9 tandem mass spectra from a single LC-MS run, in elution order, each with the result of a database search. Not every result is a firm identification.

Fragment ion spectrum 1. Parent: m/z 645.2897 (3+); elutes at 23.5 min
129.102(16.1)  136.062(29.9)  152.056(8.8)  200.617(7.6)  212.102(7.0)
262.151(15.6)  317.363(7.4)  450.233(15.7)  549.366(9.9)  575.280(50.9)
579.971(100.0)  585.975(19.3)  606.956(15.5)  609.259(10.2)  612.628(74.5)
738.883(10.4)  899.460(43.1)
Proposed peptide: S(+79.97)RSNS(+79.97)KSKPNLPSESR (prob. 10%); or S(+79.97)RSNSKS(+79.97)KPNLPSESR (prob. 10%); or S(+79.97)RS(+79.97)NSKSKPNLPSESR (prob. 10%); or SRSNS(+79.97)KS(+79.97)KPNLPSESR (prob. 10%)
Fragment annotation, assuming the first:
262.151 y2
575.280 y5
899.460 y8
450.233 y8^2+
612.628 precursor-H3PO4^3+
212.102 internal PN

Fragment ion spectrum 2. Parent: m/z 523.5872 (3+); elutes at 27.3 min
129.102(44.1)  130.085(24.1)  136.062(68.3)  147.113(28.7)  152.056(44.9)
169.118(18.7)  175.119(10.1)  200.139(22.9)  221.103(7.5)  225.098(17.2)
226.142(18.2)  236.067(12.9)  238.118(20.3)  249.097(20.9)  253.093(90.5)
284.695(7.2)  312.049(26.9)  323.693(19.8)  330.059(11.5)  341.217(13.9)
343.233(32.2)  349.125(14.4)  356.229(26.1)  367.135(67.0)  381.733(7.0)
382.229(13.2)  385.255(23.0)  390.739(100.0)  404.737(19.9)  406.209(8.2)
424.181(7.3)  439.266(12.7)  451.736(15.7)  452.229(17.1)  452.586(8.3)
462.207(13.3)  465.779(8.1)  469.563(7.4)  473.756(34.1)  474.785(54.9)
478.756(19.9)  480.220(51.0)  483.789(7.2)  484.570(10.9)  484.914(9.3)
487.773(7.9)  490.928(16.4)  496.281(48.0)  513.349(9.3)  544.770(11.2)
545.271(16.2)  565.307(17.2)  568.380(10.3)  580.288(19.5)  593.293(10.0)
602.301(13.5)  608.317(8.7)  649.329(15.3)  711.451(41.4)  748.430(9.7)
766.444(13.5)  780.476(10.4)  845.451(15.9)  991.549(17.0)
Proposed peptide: DHNIPQES(+79.97)PKPVK (prob. 99%)
Chemical formula: C65H106N19O24P
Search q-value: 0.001
Fragment annotation:
147.113 y1
343.233 y3
568.380 y5
284.695 y5^2+
545.271 y9^2+
253.093 b2
367.135 b3
480.220 b4
129.102 y1-H2O
130.085 y1-NH3
766.444 y7-H3PO4
991.549 y9-H3PO4
496.281 y9-H3PO4^2+
593.293 y10-NH3^2+
349.125 b3-H2O
462.207 b4-H2O
225.098 a2
490.928 precursor-H3PO4^3+

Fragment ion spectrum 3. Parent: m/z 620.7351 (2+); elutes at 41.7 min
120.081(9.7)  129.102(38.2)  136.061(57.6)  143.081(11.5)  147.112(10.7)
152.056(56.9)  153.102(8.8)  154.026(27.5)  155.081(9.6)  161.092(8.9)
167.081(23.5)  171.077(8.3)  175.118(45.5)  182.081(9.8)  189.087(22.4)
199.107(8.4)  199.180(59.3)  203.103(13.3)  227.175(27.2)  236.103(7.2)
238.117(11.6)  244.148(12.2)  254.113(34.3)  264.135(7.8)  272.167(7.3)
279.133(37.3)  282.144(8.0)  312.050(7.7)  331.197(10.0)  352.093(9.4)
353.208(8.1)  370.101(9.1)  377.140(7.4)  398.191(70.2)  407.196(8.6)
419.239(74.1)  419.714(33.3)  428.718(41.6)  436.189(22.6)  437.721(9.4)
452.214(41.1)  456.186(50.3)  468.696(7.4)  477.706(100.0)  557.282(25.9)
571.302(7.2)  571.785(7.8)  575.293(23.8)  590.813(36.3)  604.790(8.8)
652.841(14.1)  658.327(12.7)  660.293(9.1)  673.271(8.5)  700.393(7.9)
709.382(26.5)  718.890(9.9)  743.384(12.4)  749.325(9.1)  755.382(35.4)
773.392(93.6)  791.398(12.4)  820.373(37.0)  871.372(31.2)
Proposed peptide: STT(+79.97)PTSS(+79.97)PFR (prob. 70%); or STT(+79.97)PTS(+79.97)SPFR (prob. 25%)
Protein match: Protein PRRC2C (PRRC2C, Q9Y520)
Species: Homo sapiens
Fragment annotation, assuming the first:
175.118 y1
419.239 y3
673.271 y5
871.372 y7
436.189 y7^2+
189.087 b2
370.101 b3
575.293 y5-H3PO4
773.392 y7-H3PO4
477.706 y8-H3PO4^2+
171.077 b2-H2O
352.093 b3-H2O
161.092 a2
120.081 imm F

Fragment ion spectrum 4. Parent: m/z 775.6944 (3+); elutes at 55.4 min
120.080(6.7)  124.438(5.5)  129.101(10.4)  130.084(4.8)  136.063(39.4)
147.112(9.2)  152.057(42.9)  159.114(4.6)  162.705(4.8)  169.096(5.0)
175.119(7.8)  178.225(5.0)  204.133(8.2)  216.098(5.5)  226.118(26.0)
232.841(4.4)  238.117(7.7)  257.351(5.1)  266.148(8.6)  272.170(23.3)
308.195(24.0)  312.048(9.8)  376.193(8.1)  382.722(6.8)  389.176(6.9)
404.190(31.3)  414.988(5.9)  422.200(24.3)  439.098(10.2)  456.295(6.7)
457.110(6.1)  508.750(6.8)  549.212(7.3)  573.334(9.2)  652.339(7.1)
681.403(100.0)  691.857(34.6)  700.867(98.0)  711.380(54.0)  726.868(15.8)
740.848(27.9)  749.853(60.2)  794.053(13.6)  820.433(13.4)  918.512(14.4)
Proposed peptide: SS(+79.97)PPAPPLPPGSGSPGT(+79.97)PQALPR (prob. 65%); or S(+79.97)SPPAPPLPPGSGSPGT(+79.97)PQALPR (prob. 20%)
Protein match: SH3 domain-binding protein 1 (SH3BP1, Q9Y3L3)
Species: Homo sapiens
Fragment annotation, assuming the first:
175.119 y1
272.170 y2
456.295 y4
681.403 y6
508.750 y9^2+
749.853 y15^2+
382.722 y7-H3PO4^2+
918.512 y9-H3PO4
652.339 y14-H3PO4^2+
700.867 y15-H3PO4^2+
740.848 y15-H2O^2+
422.200 b5-H3PO4
169.096 internal PA
226.118 internal PQ
266.148 internal PPA
308.195 internal PPL

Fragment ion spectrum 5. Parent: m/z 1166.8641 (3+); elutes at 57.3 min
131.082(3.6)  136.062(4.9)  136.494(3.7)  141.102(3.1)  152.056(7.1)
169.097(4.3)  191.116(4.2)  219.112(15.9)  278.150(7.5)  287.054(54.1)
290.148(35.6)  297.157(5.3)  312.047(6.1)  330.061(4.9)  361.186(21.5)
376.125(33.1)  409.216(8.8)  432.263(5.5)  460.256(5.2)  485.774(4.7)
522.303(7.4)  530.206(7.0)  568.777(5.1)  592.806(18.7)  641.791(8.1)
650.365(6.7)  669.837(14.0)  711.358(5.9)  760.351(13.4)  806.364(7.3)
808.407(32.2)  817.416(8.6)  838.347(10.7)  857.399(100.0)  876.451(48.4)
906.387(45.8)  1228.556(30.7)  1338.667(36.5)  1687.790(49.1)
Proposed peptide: AFAAVPTSHPPEDAPAQPPT(+79.97)PGPAAS(+79.97)PEQLSFR (prob. 90%)
Chemical formula: C150H226N40O53P2
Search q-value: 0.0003
Protein match: Protein scribble homolog (SCRIB, Q14160)
Species: Homo sapiens
Fragment annotation:
409.216 y3
522.303 y4
650.365 y5
876.451 y7
641.791 y11^2+
906.387 y16^2+
219.112 b2
290.148 b3
361.186 b4
460.256 b5
1687.790 b17
1228.556 b25^2+
592.806 y11-H3PO4^2+
1338.667 y13-H3PO4
669.837 y13-H3PO4^2+
760.351 y14-H3PO4^2+
857.399 y16-H3PO4^2+
191.116 a2
141.102 internal AP-CO
169.097 internal AP
297.157 internal PAQ
376.125 internal PPT(+79.97)

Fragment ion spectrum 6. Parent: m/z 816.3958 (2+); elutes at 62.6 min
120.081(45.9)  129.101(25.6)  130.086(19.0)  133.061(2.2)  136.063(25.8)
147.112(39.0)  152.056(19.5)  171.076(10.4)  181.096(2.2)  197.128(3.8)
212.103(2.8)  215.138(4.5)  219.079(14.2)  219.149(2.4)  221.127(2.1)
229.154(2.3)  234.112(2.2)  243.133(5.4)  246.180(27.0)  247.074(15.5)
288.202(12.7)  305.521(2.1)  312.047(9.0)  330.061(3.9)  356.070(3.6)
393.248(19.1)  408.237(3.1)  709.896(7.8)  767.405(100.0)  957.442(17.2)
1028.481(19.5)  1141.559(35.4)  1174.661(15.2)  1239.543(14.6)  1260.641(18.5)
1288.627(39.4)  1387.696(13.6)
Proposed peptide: DMLGSLRDS(+79.97)ALFVK (prob. 75%); or DMLGS(+79.97)LRDSALFVK (prob. 20%)
Protein match: Cdc42 effector protein 4 (CDC42EP4, Q9H3Q1)
Species: Homo sapiens
Fragment annotation, assuming the first:
147.112 y1
246.180 y2
393.248 y3
247.074 b2
1239.543 b11
129.101 y1-H2O
130.086 y1-NH3
229.154 y2-NH3
1174.661 y11-H3PO4
709.896 y13-H3PO4^2+
957.442 b9-H3PO4
1028.481 b10-H3PO4
1141.559 b11-H3PO4
1288.627 b12-H3PO4
1387.696 b13-H3PO4
219.079 a2
767.405 precursor-H3PO4^2+
120.081 imm F

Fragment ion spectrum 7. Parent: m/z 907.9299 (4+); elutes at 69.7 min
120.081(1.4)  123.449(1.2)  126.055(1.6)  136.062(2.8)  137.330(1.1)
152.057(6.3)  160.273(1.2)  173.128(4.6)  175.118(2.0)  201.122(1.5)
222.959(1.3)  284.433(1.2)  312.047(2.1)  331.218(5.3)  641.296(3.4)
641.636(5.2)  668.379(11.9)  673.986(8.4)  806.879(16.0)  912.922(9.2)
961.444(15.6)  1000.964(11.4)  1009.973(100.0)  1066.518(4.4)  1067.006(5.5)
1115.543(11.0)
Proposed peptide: SIS(+79.97)TVNLSENSSVVIPPPDYLEC(+57.02)LSMGAAADRR (prob. 30%); or SISTVNLSENSS(+79.97)VVIPPPDYLEC(+57.02)LSMGAAADRR (prob. 15%); or SISTVNLS(+79.97)ENSSVVIPPPDYLEC(+57.02)LSMGAAADRR (prob. 15%); or SISTVNLSENS(+79.97)SVVIPPPDYLEC(+57.02)LSMGAAADRR (prob. 15%)
Fragment annotation, assuming the first:
175.118 y1
331.218 y2
806.879 y14^2+
912.922 y16^2+
961.444 y17^2+
641.296 y17^3+
1009.973 y18^2+
1066.518 y19^2+
201.122 b2
1000.964 y18-H2O^2+
173.128 a2
641.636 y17^3+ iso1

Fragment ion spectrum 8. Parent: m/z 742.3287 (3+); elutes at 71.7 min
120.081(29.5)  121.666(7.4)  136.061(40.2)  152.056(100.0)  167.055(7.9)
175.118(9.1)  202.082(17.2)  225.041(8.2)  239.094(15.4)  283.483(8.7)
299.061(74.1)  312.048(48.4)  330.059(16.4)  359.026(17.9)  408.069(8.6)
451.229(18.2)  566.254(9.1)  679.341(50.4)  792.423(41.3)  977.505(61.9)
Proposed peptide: SNIS(+79.97)PNFNFM(+15.99)GQLLDFER (prob. 90%)
Chemical formula: C95H142N25O33PS
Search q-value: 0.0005
Fragment annotation:
175.118 y1
451.229 y3
566.254 y4
679.341 y5
792.423 y6
977.505 y8
202.082 b2
120.081 imm F

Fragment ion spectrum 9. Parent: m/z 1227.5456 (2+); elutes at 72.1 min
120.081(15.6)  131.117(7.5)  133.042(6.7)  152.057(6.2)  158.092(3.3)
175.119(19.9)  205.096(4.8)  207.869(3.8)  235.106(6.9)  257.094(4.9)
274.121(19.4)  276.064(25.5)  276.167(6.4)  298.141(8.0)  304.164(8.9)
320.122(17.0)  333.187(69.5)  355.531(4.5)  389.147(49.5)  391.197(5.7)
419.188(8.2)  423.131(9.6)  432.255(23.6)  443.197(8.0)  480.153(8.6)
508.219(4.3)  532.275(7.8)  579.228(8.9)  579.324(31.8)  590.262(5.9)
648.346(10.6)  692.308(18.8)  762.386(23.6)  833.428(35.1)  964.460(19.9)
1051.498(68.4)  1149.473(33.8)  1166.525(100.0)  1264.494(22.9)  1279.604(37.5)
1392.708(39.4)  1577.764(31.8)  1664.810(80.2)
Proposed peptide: LC(+57.02)DFGVSGQLIDSMANS(+79.97)FVGTR (prob. 99%)
Chemical formula: C101H161N28O37PS2
Fragment annotation:
175.119 y1
276.167 y2
333.187 y3
432.255 y4
579.324 y5
1149.473 y10
1264.494 y11
274.121 b2
389.147 b3
692.308 b6
158.092 y1-NH3
648.346 y6-H3PO4
762.386 y7-H3PO4
833.428 y8-H3PO4
964.460 y9-H3PO4
1051.498 y10-H3PO4
1166.525 y11-H3PO4
1279.604 y12-H3PO4
1392.708 y13-H3PO4
1577.764 y15-H3PO4
1664.810 y16-H3PO4
205.096 internal FG
276.064 internal C(+57.02)D
304.164 internal FGV
320.122 internal DFG
391.197 internal FGVS
419.188 internal DFGV
423.131 internal C(+57.02)DF
480.153 internal C(+57.02)DFG
120.081 imm F
133.042 imm C(cam)

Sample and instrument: Species of origin: Homo sapiens. Recorded for this sample: material: cancer cell line. The proteins underwent trypsin digestion. Acquisition was done on Q Exactive Plus.